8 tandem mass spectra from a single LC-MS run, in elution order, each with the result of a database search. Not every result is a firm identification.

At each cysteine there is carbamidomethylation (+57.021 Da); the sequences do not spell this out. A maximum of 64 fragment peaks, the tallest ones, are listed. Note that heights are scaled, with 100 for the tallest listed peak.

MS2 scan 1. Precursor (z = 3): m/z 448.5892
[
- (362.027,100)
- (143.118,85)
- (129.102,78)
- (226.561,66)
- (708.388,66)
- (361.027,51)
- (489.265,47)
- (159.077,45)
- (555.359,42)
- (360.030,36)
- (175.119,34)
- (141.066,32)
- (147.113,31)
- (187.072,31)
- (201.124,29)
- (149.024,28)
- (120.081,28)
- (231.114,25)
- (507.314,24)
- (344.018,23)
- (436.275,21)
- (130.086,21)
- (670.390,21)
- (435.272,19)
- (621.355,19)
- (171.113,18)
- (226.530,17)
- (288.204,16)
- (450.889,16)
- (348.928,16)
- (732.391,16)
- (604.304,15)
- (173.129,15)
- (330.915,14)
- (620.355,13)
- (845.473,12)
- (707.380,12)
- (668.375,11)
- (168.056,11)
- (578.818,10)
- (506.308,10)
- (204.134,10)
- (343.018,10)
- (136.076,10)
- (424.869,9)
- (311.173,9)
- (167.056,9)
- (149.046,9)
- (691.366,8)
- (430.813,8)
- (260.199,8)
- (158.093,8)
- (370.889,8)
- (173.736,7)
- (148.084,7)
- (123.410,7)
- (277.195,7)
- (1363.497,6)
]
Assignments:
- 147.113: y1
- 204.134: y2
- 489.265: y5
- 732.391: y7
- 845.473: y8
- 171.113: b2
- 129.102: y1-18
- 130.086: y1-17
- 578.818: y11-17^2
- 143.118: a2
Candidate: AVQSLLKDPSTGK
Certainty: 99%
Formula: C58H102N16O20 | Calculated monoisotopic mass: 1342.7456 Da | Bonds covered: 6 of 12 | Measured neutral mass: 1342.746 Da
Another precursor seems to contribute: GESNAFLR (2+, m/z 447.23): y1 175.119, b2 187.072, y2 288.204, y3 435.272, y4 506.308, y5 620.355, y6 707.380

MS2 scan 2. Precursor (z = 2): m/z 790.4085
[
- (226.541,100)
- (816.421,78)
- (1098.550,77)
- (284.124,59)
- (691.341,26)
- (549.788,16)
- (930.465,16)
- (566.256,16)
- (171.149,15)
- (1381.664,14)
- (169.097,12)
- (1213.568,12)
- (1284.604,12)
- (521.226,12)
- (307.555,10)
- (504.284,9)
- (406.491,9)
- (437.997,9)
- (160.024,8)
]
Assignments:
- 816.421: y7
- 930.465: y8
- 1098.550: y10
- 549.788: y10^2
- 1213.568: y11
- 1284.604: y12
- 1381.664: y13
- 691.341: y13^2
- 171.149: a2
- 169.097: internal PA
- 284.124: internal PAD
- 566.256: internal PADPAN
Candidate: VVPADPANPTSVEQR
Certainty: 90%
Formula: C67H110N20O24 | Calculated monoisotopic mass: 1578.8002 Da | Bonds covered: 6 of 14 | Measured neutral mass: 1578.802 Da

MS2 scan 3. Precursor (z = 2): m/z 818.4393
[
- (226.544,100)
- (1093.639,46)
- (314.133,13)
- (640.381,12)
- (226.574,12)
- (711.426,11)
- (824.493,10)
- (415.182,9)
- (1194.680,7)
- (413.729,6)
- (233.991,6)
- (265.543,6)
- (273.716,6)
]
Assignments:
- 640.381: y6
- 711.426: y7
- 824.493: y8
- 1093.639: y11
- 1194.680: y12
- 314.133: internal PTD
- 415.182: internal PTDT
Candidate: GAPTDTPATIAPLAPSR
Certainty: 90%
Formula: C71H118N20O24 | Calculated monoisotopic mass: 1634.8628 Da | Bonds covered: 5 of 16 | Measured neutral mass: 1634.864 Da

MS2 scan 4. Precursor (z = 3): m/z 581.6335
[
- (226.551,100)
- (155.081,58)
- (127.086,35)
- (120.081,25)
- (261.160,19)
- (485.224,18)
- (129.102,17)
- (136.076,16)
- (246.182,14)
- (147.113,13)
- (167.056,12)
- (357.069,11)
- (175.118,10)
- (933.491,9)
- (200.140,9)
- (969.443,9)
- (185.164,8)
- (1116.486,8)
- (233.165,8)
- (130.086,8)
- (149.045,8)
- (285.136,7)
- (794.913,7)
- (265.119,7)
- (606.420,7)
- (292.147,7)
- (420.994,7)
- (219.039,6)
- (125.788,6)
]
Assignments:
- 147.113: y1
- 246.182: y2
- 969.443: y8
- 485.224: y8^2
- 794.913: y13^2
- 155.081: b2
- 129.102: y1-18
- 130.086: y1-17
- 127.086: a2
- 233.165: internal LF-28
- 261.160: internal LF
- 285.136: internal FH
- 120.081: imm(F)
Candidate: GPLFLVFHDNNQDVK
Certainty: 90%
Formula: C80H119N21O23 | Calculated monoisotopic mass: 1741.8788 Da | Bonds covered: 4 of 14 | Measured neutral mass: 1741.879 Da

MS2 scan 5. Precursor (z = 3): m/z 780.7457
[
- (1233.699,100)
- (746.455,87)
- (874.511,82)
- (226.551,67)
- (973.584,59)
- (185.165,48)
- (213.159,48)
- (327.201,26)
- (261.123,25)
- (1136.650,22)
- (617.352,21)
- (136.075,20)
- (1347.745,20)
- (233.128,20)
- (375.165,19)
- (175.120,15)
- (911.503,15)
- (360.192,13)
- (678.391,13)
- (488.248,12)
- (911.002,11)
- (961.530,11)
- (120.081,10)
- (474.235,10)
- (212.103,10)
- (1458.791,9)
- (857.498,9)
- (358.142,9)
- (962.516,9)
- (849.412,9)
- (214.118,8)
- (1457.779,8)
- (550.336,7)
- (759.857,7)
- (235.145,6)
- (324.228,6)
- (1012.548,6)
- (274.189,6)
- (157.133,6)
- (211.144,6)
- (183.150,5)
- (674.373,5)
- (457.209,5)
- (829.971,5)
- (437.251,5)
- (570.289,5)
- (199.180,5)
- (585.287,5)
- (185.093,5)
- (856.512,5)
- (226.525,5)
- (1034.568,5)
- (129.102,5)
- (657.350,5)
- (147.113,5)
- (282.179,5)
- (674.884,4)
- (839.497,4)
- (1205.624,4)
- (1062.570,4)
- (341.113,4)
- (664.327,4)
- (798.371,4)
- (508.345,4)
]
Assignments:
- 147.113: y1
- 664.327: y7
- 849.412: y9
- 759.857: y15^2
- 282.179: b3
- 508.345: b5
- 129.102: y1-18
- 157.133: a2
Candidate: ALPLLLSNPPTNM[Oxidation]IGQSQSGTGK
Certainty: 90%
Formula: C100H170N28O34S | Calculated monoisotopic mass: 2339.2155 Da | Bonds covered: 6 of 22 | Measured neutral mass: 2339.215 Da
Another precursor seems to contribute: LVNPYVQPVLYVR (2+, m/z 780.45): y1 175.120, b2 213.159, y2 274.189, b3 327.201, y3 437.251, y4 550.336, y6 746.455, y7 874.511, y8 973.584, y10 1233.699, y11 1347.745

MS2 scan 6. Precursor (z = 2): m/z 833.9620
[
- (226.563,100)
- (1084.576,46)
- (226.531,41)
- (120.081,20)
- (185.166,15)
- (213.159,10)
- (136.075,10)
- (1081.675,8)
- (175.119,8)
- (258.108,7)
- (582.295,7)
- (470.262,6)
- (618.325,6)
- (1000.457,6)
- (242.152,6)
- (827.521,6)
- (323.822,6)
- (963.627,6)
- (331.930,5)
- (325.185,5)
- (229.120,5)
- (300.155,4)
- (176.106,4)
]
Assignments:
- 618.325: y5
- 1084.576: y10
- 213.159: b2
- 470.262: b5
- 185.166: a2
- 242.152: internal AGL
- 258.108: internal EAG
- 300.155: internal VEA
- 325.185: internal GLPG
Candidate: LVEAGLPGQLADLGWK
Certainty: 90%
Formula: C77H123N19O22 | Calculated monoisotopic mass: 1665.9090 Da | Bonds covered: 4 of 15 | Measured neutral mass: 1665.909 Da

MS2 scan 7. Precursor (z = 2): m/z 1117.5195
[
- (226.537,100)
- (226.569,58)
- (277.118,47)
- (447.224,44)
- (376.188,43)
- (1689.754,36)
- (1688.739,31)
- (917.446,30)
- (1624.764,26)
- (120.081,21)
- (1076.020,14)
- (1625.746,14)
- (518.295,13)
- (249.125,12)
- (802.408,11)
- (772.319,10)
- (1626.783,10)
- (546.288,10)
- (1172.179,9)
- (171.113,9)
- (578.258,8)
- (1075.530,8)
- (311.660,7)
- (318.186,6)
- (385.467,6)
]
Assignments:
- 772.319: y7
- 1688.739: y15
- 277.118: b2
- 376.188: b3
- 447.224: b4
- 546.288: b5
- 249.125: a2
- 518.295: a5
- 578.258: internal PDHID
- 120.081: imm(F)
- 1689.754: y15+i
Candidate: FEVAVPELPDHIDPASYM[Oxidation]TS
Certainty: 90%
Formula: C100H148N22O34S | Calculated monoisotopic mass: 2233.0249 Da | Bonds covered: 5 of 19 | Measured neutral mass: 2233.024 Da

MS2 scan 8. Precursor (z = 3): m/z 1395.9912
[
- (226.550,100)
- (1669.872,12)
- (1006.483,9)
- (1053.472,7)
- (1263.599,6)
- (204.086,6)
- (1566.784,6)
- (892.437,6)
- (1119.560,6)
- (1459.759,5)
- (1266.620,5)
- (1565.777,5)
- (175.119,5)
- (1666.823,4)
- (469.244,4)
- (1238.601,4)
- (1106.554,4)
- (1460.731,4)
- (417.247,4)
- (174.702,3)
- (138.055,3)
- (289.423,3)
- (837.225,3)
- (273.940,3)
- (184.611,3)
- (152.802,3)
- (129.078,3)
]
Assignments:
- 175.119: y1
- 417.247: y3
- 892.437: y7
- 1006.483: y8
- 1119.560: y9
- 1266.620: y10
- 1565.777: y13
- 1666.823: y14
- 469.244: b5-18
- 1566.784: y13+i
Candidate: SLNTAIGGSTDYVYLVVSDM[Oxidation]GSSGETGLEFINGMTWLER
Certainty: 60%
Measured neutral mass: 4184.952 Da

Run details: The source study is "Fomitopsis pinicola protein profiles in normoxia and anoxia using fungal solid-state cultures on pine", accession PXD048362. Species sampled: Fomitopsis pinicola. Proteins run briefly into SDS-PAGE, excised as a single band, trypsin digested; peptides analysed by LC-MS/MS on an Orbitrap (Q-Exactive HF / Exploris 480). enzyme=trypsin. The mass spectrometer used for acquisition was Orbitrap Exploris 480.